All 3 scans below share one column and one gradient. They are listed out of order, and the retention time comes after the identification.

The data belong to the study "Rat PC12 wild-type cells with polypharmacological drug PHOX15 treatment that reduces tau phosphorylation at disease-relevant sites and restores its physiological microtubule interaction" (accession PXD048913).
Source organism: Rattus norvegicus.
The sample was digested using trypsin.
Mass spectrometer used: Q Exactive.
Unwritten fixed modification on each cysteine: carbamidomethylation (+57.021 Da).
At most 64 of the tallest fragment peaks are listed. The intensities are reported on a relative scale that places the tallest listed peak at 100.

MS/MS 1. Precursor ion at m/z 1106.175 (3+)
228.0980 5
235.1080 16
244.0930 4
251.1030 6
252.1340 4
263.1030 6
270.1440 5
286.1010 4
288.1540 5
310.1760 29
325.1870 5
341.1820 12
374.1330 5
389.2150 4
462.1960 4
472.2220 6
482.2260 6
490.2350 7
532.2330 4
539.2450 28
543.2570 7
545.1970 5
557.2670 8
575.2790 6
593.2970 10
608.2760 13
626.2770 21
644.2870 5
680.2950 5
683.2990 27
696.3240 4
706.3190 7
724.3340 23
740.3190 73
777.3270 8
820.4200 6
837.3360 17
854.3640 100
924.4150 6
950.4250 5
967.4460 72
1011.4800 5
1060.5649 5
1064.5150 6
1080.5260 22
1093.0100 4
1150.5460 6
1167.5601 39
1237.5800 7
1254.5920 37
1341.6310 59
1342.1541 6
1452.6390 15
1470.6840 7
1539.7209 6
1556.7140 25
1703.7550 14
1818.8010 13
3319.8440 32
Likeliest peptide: LAYSSAMLSSAESSLDFSQSSSLLNGGSGGDYK [99%]
Labelled peaks: y2 310.1760; y4 482.2260; y5 539.2450; y6 626.2770; y7 683.2990; y8 740.3190; y9 854.3640; y10 967.4460; y11 1080.5260; y12 1167.5601; y13 1254.5920; y14 1341.6310; y16 1556.7140; y18 1818.8010; b6 593.2970; b7 724.3340; b10 1011.4800; y9-17 837.3360; y10-17 950.4250; y12-17 1150.5460; y13-17 1237.5800; b6-18 575.2790; b7-18 706.3190; b11-18 1064.5150; int(AY) 235.1080; int(YS) 251.1030; int(DF) 263.1030; int(LSS-18) 270.1440; int(LSS) 288.1540
tR = 122.4 min

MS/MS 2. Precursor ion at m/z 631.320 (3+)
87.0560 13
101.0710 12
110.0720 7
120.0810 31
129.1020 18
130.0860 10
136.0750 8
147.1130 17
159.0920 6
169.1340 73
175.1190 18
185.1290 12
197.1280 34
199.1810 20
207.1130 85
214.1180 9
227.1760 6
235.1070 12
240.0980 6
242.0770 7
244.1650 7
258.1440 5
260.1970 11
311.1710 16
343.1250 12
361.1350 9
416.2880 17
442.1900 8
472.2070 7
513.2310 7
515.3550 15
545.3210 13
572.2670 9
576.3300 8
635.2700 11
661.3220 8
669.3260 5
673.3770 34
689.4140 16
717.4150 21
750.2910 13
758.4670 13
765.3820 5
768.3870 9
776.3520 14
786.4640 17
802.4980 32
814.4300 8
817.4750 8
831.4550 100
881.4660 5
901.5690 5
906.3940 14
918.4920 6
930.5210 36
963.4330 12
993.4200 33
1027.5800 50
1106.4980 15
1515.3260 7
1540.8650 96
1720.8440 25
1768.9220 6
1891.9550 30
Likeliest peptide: RLFQQILSGVDYCHR [90%]
Labelled peaks: y1 175.1190; y3 472.2070; y4 635.2700; y5 750.2910; y7 906.3940; y8 993.4200; y9 1106.4980; b4 545.3210; b5 673.3770; b6 786.4640; a6 758.4670; p 1891.9550; imm Q 101.0710; imm H 110.0720; imm F 120.0810; imm Y 136.0750
Another precursor seems to contribute: SFPVNSDVGVLK, charge 2, m/z 631.34; its peaks: y1 147.1130; b2 235.1070; y2 260.1970; y4 416.2880; y5 515.3550; y7 717.4150; y8 831.4550; y9 930.5210; y10 1027.5800
tR = 91.7 min

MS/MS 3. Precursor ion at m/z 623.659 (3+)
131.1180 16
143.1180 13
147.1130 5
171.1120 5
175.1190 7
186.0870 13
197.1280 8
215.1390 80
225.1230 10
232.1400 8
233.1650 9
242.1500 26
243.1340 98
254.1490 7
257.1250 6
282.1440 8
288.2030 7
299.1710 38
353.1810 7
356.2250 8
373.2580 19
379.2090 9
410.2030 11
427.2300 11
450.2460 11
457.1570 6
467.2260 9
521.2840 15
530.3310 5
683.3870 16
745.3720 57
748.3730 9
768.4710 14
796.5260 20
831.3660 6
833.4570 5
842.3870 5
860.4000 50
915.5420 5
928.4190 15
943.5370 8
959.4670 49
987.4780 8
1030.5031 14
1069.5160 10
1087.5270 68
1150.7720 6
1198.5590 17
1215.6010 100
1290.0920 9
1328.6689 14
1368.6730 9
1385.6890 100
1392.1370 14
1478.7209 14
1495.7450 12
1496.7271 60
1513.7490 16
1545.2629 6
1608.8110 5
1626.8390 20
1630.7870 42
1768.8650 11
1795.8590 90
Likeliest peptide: LELQGIQGAVDHSAAFGR [99%]
Labelled peaks: y1 175.1190; y2 232.1400; y3 379.2090; y4 450.2460; y5 521.2840; y7 745.3720; y8 860.4000; y9 959.4670; y10 1030.5031; y11 1087.5270; y13 1328.6689; y14 1385.6890; y15 1513.7490; y16 1626.8390; b2 243.1340; y8-18 842.3870; y11-18 1069.5160; y12-17 1198.5590; y14-17 1368.6730; y15-18 1495.7450; y15-17 1496.7271; y15-18(2+) 748.3730; y16-18 1608.8110; b2-18 225.1230; a2 215.1390; int(GI-28) 143.1180; int(GI) 171.1120; int(QG) 186.0870; int(LQ) 242.1500; int(QGA) 257.1250; int(LQG) 299.1710; int(QGIQ) 427.2300
tR = 95.9 min